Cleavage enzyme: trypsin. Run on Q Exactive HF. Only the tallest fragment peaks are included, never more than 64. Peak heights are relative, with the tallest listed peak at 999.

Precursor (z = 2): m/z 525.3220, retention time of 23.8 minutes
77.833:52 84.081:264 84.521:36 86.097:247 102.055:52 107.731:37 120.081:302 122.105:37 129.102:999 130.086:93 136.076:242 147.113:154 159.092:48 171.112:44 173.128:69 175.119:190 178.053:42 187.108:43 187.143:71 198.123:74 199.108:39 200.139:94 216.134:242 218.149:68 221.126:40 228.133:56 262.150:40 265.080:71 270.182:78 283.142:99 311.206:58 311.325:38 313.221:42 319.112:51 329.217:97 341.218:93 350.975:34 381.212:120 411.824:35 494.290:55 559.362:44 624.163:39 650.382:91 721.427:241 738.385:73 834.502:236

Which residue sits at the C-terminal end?
K (lysine).

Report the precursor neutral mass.
Mass (neutral) 1048.629 Da, computed as (m/z − 1.00728) × 2.

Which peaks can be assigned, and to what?
129.10,y1-H2O
84.08,imm K-NH3
86.10,imm L/I
136.08,imm Y
216.13,b2
721.43,y7
834.50,y8
147.11,y1
381.21,y3
329.22,b3
200.14,y2-H2O
341.22,internal LAGV
130.09,y1-NH3
650.38,y6
270.18,internal GVL
198.12,b2-H2O
218.15,y2
311.21,b3-H2O
228.13,internal AGV
494.29,y4
313.22,internal KLA
199.11,b2-NH3

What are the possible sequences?
SKLAGVLYAK
Estimated probability: 99%
Also possible: -

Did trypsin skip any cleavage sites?
1, located after K2.

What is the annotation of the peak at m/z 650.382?
m/z 650.382 is assigned as y6, that is, the last 6 residues (GVLYAK), charge 1+.

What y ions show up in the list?
y1, y2, y3, y4, y6, y7 and y8.

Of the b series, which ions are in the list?
b2 and b3.